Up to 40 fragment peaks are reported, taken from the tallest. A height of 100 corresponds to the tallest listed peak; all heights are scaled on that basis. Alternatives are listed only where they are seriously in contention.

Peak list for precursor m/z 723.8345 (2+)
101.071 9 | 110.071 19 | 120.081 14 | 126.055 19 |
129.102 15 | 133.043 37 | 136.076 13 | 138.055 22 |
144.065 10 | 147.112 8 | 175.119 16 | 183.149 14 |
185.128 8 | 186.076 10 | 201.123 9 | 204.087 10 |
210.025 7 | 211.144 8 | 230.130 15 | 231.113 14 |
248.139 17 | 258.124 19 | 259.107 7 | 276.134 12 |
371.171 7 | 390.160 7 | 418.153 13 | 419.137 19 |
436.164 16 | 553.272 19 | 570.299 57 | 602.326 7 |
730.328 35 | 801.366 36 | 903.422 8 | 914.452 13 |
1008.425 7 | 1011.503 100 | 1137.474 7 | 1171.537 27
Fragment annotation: {"a1": 101.071, "imm F": 120.081, "imm C(cam)": 133.043, "y1": 175.119, "int. PL-CO": 183.149, "int. LA": 185.128, "int. PL": 211.144, "a2": 248.139, "b2-H2O": 258.124, "b2-NH3": 259.107, "b2": 276.134, "b3-H2O": 418.153, "b3-NH3": 419.137, "b3": 436.164, "y5-NH3": 553.272, "y5": 570.299, "y6": 730.328, "y7": 801.366, "y8": 914.452, "y9": 1011.503, "y10": 1171.537}
Possible identities:
  QFC(+57.02)PLAC(+57.02)PPNSR (99%)
Modifications: carbamidomethylation on C3 and carbamidomethylation on C7
Precursor error: +0.0 ppm
Cleavages seen: 7 of 11
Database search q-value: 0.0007
Precursor neutral mass: 1445.654 Da
Peptide ends: one end was not made by the enzyme
Residues whose order the peaks leave open: Q1-F2, P8-S11

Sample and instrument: The sample under study is from Ovis aries. Digest: trypsin. Instrument | Q Exactive Plus.